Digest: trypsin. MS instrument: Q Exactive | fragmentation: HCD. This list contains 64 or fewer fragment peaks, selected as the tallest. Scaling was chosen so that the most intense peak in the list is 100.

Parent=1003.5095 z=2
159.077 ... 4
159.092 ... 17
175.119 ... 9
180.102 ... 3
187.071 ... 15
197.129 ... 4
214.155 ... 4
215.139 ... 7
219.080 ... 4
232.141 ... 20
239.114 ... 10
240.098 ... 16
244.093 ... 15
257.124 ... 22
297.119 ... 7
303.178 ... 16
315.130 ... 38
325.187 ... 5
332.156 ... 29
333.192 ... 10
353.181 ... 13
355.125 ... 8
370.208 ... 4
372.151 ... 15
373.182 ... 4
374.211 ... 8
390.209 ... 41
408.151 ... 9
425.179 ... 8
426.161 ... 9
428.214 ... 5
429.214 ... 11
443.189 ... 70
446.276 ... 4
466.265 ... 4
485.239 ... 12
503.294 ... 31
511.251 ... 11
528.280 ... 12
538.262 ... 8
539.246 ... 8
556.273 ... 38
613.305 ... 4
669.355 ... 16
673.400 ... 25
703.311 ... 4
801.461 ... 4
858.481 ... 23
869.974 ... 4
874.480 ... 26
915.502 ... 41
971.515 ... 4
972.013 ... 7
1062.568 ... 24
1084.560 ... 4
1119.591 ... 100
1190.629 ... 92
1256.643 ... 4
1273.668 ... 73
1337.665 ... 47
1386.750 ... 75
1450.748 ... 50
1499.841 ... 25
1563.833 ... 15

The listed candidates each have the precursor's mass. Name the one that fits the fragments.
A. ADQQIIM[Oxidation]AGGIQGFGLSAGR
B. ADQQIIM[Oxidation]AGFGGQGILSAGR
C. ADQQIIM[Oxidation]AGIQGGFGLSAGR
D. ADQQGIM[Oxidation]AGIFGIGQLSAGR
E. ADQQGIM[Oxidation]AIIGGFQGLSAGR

ADQQIIM[Oxidation]AGFGGQGILSAGR, option B.

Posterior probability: 0.99
Marked peaks: 159.077: a2, 175.119: y1, 187.071: b2, 219.080: M[Oxidation]A internal, 232.141: y2, 244.093: DQ internal, 257.124: QQ internal, 297.119: b3-H2O, 303.178: y3, 315.130: b3, 370.208: QQI internal, 372.151: DQQ internal, 373.182: y4-NH3, 374.211: IIM[Oxidation] internal, 390.209: y4, 425.179: b4-H2O, 426.161: b4-NH3, 443.189: b4, 485.239: DQQI internal, 503.294: y5, 528.280: a5, 538.262: b5-H2O, 539.246: b5-NH3, 556.273: b5, 669.355: b6, 673.400: y7, 801.461: y8, 858.481: y9, 915.502: y10, 971.515: precursor-CH4SO 2+, 972.013: precursor-CH4SO 2+ isotope, 1062.568: y11, 1119.591: y12, 1190.629: y13, 1273.668: y14-CH4SO, 1337.665: y14, 1386.750: y15-CH4SO, 1450.748: y15, 1499.841: y16-CH4SO, 1563.833: y16